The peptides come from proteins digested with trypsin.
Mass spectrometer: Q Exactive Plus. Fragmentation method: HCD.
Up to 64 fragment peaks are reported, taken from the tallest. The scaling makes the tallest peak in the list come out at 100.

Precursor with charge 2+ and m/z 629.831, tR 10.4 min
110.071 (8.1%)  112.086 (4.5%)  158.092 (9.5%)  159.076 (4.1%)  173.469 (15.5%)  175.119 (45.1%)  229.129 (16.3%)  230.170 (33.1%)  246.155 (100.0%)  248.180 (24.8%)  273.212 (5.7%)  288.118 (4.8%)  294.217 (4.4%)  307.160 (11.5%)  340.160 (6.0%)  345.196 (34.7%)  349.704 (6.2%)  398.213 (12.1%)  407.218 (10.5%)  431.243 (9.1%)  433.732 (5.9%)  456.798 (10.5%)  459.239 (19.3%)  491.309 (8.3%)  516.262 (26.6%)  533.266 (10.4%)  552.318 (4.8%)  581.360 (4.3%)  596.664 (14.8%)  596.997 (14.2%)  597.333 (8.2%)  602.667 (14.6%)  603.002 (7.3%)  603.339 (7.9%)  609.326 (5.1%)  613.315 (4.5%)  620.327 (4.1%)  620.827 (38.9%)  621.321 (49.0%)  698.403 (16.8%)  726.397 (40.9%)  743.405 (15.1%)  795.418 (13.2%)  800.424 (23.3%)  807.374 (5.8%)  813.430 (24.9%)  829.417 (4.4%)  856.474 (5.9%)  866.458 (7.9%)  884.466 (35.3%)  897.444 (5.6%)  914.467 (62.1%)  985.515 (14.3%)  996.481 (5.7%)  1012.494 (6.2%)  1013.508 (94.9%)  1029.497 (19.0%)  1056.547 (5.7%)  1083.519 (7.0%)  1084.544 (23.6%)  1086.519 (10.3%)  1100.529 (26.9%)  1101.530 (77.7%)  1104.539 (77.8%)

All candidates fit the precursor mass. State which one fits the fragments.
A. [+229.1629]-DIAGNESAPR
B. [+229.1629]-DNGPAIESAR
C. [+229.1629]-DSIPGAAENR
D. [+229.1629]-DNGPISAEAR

D ([+229.1629]-DNGPISAEAR). Matched b and y ions stand at 5 for A, 11 for B, 4 for C and 15 for D.

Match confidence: firm
Peak identities: 175.119 = y(1) +R, 246.155 = y(2) +A, 533.266 = y(5) +SAE, 743.405 = y(7) +PI, 800.424 = y(8) +G, 914.467 = y(9) +N, 345.196 = b(1) +[+229.1629]-D, 459.239 = b(2) +N, 516.262 = b(3) +G, 613.315 = b(4) +P, 726.397 = b(5) +I, 813.430 = b(6) +S, 884.466 = b(7) +A, 1013.508 = b(8) +E, 1084.544 = b(9) +A, 158.092 = y(1)-NH3, 229.129 = y(2)-NH3, 897.444 = y(9)-NH3, 795.418 = b(6)-H2O, 866.458 = b(7)-H2O, 996.481 = b(8)-NH3, 431.243 = a(2), 698.403 = a(5), 856.474 = a(7), 985.515 = a(8), 1056.547 = a(9), 620.827 = precursor-H2O(2+), 621.321 = precursor-NH3(2+), 159.076 = internal SA, 288.118 = internal SAE, 112.086 = Imm-R-NH3, 230.170 = whole tag